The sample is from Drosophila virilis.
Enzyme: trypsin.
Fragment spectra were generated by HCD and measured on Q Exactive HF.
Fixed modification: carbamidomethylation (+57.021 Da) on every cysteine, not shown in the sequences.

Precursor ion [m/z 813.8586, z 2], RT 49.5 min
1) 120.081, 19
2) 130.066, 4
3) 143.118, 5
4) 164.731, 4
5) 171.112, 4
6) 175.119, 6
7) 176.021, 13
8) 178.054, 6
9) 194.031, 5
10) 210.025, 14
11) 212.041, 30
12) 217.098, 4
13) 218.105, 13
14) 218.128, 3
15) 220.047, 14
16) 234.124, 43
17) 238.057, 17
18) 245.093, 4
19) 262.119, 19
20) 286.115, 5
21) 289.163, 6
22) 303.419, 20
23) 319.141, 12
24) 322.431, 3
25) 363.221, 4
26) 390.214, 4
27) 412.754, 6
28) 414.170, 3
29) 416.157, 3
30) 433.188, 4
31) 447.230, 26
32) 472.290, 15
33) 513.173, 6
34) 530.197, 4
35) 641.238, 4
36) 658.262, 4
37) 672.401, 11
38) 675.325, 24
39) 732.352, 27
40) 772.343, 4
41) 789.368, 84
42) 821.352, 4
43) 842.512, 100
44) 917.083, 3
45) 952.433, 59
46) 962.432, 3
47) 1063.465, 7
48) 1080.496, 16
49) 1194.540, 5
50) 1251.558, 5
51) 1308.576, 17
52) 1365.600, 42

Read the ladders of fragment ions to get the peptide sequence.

The 2+ precursor at m/z 813.8586 corresponds to a neutral mass of 1625.703 Da.

y fragments, read from the C-terminus, starting with one water and one proton (19.018):
y1 175.119: +156.101 = R
y2 289.163: +114.044 = N
y3 390.214: +101.051 = T
y4 447.230: +57.016 = G
y6 675.325: +228.095 = tentatively D + L/I, or E + V, or M + P, or N + N, order unknown
y7 732.352: +57.027 = G
y8 789.368: +57.016 = G
y9 952.433: +163.065 = Y
y10 1080.496: +128.063 = Q
y11 1194.540: +114.044 = N
y12 1251.558: +57.018 = G
y13 1308.576: +57.018 = G
y14 1365.600: +57.024 = G
Last y ion to MH+: 261.11 = tentatively F + N, order unknown

b ladder, starting at 1.007 for a proton, read from the N-terminus:
b2 262.119: +261.112 = tentatively F + N, order unknown
b3 319.141: +57.022 = G
b? 433.188: +114.047 = maybe N, or G + G

That gives <gap 261.112>GGGNQYGG<gap 228.095>GTNR; these steps do not settle the rest.

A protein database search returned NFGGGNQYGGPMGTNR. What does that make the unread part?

The gap of 261.112 is NF, calculated 261.111.
The gap of 228.095 is PM, calculated 228.093.
Peptide mass: 1625.700 Da (calculated).

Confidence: 99%
Marked peaks: 175.119 = y(1), 289.163 = y(2), 390.214 = y(3), 447.230 = y(4), 675.325 = y(6), 732.352 = y(7), 789.368 = y(8), 952.433 = y(9), 1080.496 = y(10), 1194.540 = y(11), 1251.558 = y(12), 1308.576 = y(13), 1365.600 = y(14), 262.119 = b(2), 319.141 = b(3), 433.188 = b(5), 772.343 = y(8)-NH3, 1063.465 = y(10)-NH3, 245.093 = b(2)-NH3, 416.157 = b(5)-NH3, 530.197 = b(6)-NH3, 658.262 = b(7)-NH3, 234.124 = a(2), 286.115 = int GGGN, 120.081 = imm. F